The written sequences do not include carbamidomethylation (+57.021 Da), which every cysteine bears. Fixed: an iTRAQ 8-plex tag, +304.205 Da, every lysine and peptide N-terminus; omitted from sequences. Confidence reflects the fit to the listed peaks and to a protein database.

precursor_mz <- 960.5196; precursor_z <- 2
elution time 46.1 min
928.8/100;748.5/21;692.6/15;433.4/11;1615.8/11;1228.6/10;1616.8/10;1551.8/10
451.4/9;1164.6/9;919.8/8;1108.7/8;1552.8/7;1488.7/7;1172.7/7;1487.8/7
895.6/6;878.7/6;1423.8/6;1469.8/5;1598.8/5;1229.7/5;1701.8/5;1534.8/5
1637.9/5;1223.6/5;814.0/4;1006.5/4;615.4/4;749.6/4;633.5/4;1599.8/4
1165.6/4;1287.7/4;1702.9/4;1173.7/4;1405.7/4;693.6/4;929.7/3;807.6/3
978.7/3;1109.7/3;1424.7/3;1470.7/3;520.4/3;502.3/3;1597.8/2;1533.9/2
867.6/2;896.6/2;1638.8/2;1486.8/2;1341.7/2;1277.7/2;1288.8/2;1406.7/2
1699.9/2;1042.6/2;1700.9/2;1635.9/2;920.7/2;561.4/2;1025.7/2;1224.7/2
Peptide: QSIDFM(+15.99)ADLQK (prob. 99%)
Mods: oxidation on M6
Calculated monoisotopic mass: 1919.0284 Da
Error: -1.9 ppm
Bond coverage: 10 of 10
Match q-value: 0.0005
Protein match: Bromodomain containing 7 (Brd7, A0A0G2JTM7)
Residues: 242-252
Observed mass: 1919.025 Da
Annotation: 451.4: y1, 692.6: y3, 807.6: y4, 878.7: y5, 1025.7: y6, 1172.7: y7, 1287.7: y8, 1487.8: y10, 433.4: b1, 520.4: b2, 633.5: b3, 748.5: b4, 895.6: b5, 1042.6: b6, 1228.6: b8, 1341.7: b9, 1469.8: b10, 561.4: y2-H2O, 502.3: b2-H2O, 615.4: b3-H2O, 867.6: a5, 693.6: y3 isotope, 749.6: b4 isotope, 896.6: b5 isotope, 1173.7: y7 isotope, 1229.7: b8 isotope, 1288.8: y8 isotope, 1470.7: b10 isotope, 1488.7: y10 isotope

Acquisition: Origin (species): Rattus rattus. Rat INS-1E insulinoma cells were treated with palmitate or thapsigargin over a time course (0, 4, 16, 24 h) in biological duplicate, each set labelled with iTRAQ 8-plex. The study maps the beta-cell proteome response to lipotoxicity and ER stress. Proteins were subjected to digestion with trypsin. Mass spectrometer: LTQ Orbitrap Velos. Fragmentation method: CID. The fragment scans are low resolution (about ±0.5 m/z).